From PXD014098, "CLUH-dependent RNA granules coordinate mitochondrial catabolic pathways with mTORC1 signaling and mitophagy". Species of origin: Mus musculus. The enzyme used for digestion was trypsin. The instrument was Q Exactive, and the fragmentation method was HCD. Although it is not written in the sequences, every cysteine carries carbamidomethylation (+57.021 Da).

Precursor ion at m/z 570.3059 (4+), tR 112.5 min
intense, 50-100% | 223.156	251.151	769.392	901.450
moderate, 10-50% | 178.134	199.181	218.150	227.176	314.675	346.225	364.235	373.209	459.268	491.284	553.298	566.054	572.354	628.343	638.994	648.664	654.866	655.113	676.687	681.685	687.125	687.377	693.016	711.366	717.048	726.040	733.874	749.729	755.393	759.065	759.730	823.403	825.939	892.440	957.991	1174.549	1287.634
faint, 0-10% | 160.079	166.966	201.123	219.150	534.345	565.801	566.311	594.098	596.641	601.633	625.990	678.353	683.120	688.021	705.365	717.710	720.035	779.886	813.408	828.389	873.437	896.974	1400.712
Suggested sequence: unidentified
Measured neutral mass: 2277.194 Da